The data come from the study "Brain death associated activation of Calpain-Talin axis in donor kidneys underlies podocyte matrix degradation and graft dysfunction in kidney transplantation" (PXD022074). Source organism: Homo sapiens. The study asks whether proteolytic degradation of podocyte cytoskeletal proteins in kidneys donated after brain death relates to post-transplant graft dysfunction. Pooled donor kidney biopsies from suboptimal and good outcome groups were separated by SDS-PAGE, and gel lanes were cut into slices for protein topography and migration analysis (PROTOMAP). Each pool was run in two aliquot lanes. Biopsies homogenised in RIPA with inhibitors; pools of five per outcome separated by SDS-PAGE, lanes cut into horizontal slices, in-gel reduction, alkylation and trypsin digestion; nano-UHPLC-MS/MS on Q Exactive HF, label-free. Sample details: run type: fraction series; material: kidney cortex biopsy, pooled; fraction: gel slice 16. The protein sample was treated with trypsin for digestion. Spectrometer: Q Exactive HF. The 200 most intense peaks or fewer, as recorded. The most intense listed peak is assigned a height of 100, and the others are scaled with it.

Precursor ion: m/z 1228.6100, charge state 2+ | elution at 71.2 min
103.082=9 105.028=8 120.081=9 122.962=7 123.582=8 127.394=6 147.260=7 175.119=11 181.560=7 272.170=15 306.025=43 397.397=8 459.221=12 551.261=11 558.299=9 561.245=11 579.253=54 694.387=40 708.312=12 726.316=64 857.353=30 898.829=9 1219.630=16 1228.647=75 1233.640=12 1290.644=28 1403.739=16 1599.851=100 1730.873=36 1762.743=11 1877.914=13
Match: [Acetyl]-LNDGHFMPVLGFGTYAPPEVPR
Estimated confidence: low, 40%
Other possibilities: none
Neutral mass: 2455.205 Da
Assignments: 1599.85: y15, 726.32: b6, 579.25: b5, 694.39: y6, 1730.87: y16, 857.35: b7, 1290.64: y12, 1403.74: y13, 272.17: y2, 708.31: b6-H2O, 1233.64: y11, 175.12: y1, 561.25: b5-H2O, 120.08: imm(F)